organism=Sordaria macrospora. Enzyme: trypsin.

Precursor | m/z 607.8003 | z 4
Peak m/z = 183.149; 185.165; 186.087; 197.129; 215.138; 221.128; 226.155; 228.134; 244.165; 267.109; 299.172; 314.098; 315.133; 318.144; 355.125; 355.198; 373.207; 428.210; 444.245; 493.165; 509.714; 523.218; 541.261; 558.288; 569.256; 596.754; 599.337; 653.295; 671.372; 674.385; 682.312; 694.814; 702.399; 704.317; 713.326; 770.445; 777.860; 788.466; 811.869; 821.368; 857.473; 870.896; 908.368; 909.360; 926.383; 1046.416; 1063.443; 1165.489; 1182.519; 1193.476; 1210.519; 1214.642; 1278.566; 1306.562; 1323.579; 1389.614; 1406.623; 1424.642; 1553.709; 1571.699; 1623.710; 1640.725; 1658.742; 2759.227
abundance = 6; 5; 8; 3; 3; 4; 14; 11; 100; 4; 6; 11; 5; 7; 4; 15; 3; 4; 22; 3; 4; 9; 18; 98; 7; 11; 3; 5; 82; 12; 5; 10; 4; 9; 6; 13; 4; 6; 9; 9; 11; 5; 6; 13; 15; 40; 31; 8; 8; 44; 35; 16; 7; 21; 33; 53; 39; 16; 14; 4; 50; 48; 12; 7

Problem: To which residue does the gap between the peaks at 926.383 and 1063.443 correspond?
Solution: The difference is 137.060, which corresponds to histidine (H), residue mass 137.059.

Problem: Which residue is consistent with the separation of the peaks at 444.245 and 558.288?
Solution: Taking the difference yields 114.043, in agreement with asparagine (N), residue mass 114.043.

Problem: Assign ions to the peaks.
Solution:
- 244.165: y2 +PK
- 373.207: y3 +E
- 444.245: y4 +A
- 558.288: y5 +N
- 671.372: y6 +I
- 770.445: y7 +V
- 857.473: y8 +S
- 926.383: b8
- 1063.443: b9 +H
- 1210.519: b10 +F
- 1424.642: b12 +IT
- 1571.699: b13 +F
- 1658.742: b14 +S
- 226.155: y2-H2O
- 355.198: y3-H2O
- 541.261: y5-NH3
- 355.125: b3-H2O
- 493.165: b4-NH3
- 908.368: b8-H2O
- 909.360: b8-NH3
- 1046.416: b9-NH3
- 523.218: b9-H2O²⁺
- 1193.476: b10-NH3
- 596.754: b10-H2O²⁺
- 1306.562: b11-NH3
- 653.295: b11-H2O²⁺
- 1406.623: b12-H2O
- 704.317: b12-NH3²⁺
- 1553.709: b13-H2O
- 1640.725: b14-H2O
- 821.368: b14-NH3²⁺
- 870.896: b15-NH3²⁺
- 1182.519: a10
- 186.087: internal-NA
- 197.129: internal-IT-H2O
- 215.138: internal-IT
- 228.134: internal-IN
- 267.109: internal-EH
- 299.172: internal-INA
- 428.210: internal-INAE

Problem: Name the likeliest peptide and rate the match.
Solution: QDEHSSLEHFITFSVINAEPK
Probability correct: 99%
Lower-ranked matches: n/a

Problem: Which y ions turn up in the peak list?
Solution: y2, y3, y4, y5, y6, y7 and y8.